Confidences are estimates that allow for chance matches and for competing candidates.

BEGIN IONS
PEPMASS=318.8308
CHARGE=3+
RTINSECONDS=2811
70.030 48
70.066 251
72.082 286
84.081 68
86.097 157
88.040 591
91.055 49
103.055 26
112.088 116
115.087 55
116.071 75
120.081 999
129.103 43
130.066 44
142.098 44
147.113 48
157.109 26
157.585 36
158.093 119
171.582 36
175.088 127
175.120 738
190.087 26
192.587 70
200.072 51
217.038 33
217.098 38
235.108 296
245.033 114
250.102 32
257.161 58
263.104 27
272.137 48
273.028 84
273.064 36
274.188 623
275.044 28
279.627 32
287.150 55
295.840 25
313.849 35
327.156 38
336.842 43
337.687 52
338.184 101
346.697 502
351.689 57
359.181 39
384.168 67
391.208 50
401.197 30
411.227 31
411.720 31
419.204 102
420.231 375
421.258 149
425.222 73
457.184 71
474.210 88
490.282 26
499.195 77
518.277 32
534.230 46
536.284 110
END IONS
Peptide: DFRDFVR
P(correct): 99%
Molecular formula: C43H63N13O12; Calculated monoisotopic mass: 953.4719 Da; Precursor error: -1.4 ppm; Protein: Inactive C-alpha-formylglycine-generating enzyme 2 (SUMF2, Q8NBJ7)
Fragment matches: 175.120 (y1), 274.188 (y2), 421.258 (y3), 536.284 (y4), 346.697 (y5^2), 420.231 (y6^2), 263.104 (b2), 419.204 (b3), 534.230 (b4), 157.109 (y1-H2O), 158.093 (y1-NH3), 257.161 (y2-NH3), 518.277 (y4-H2O), 338.184 (y5-NH3^2), 411.227 (y6-H2O^2), 411.720 (y6-NH3^2), 401.197 (b3-H2O), 88.040 (a1), 235.108 (a2), 391.208 (a3), 272.137 (int RD), 72.082 (imm(V)), 112.088 (imm(R-NH3)), 120.081 (imm(F))

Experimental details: In terms of species, the sample is from Homo sapiens. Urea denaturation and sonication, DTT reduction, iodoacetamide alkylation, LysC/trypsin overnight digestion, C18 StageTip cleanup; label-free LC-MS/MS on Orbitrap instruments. Sample details: treatment: vehicle (DMSO); time: 7 h; method: label-free. Proteins were digested with trypsin. Method used for fragmentation: HCD.